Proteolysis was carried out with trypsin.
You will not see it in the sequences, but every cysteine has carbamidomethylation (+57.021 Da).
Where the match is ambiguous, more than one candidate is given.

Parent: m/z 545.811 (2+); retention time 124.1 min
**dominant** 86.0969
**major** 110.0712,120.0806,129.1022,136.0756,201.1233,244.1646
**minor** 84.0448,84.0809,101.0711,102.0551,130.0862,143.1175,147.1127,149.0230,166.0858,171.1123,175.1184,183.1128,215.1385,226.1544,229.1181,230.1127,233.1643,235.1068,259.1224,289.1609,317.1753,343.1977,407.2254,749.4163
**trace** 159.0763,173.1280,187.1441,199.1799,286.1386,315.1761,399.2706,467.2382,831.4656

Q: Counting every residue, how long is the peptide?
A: It contains 10 residues.

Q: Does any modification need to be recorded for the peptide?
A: No modifications to list.

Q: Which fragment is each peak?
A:
- 147.1127: y1 +K
- 244.1646: y2 +P
- 407.2254: y3 +Y
- 749.4163: y7
- 229.1181: b2 +DL
- 129.1022: y1-H2O
- 130.0862: y1-NH3
- 226.1544: y2-H2O
- 201.1233: a2
- 159.0763: internal SA
- 230.1127: internal SAA
- 343.1977: internal LSAA
- 84.0809: K-NH3 immonium
- 86.0969: L/I immonium
- 136.0756: Y immonium

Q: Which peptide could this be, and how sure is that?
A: {"DLLSAALYPK": "confident, 99%"}

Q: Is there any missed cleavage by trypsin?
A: No site was missed.

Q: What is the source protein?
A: Pyruvate carboxylase (A0A3Q0KND4), residues 1015 to 1024 (not unique: other genes encoding it, 1).

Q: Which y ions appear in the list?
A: y1, y2, y3 and y7.

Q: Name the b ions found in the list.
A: b2.